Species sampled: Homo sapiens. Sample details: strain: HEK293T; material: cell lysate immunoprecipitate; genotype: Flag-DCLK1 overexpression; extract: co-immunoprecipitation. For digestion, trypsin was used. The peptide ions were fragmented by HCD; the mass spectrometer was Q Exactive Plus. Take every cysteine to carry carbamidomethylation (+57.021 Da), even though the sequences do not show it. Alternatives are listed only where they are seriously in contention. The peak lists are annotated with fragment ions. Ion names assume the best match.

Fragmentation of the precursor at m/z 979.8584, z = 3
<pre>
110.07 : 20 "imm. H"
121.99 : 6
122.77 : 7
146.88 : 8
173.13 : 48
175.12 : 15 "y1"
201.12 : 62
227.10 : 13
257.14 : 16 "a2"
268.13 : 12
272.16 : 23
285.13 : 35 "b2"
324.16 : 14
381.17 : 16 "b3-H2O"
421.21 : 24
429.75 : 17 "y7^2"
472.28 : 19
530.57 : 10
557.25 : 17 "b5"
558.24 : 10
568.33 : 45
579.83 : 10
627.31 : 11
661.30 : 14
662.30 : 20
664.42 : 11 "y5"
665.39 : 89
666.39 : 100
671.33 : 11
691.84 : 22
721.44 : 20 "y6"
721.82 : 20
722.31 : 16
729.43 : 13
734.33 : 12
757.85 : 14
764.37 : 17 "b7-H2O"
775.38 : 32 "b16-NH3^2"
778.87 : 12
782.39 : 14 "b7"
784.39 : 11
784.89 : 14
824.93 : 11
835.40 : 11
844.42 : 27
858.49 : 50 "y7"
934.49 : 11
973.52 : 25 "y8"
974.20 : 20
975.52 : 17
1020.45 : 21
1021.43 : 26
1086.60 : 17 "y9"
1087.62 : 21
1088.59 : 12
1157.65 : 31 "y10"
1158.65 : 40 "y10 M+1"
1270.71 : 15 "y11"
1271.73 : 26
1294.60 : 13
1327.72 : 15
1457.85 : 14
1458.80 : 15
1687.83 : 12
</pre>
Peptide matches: {"HFNTGPKPNSTAAGVSVIALDHGFTIKR with an M+2 precursor": "90%"}
Mods: none | Bonds covered: 11 of 27 | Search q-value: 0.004 | Order taken from the database: H1-F2, N3-G5, P6-K7, P8-V17, F24-K27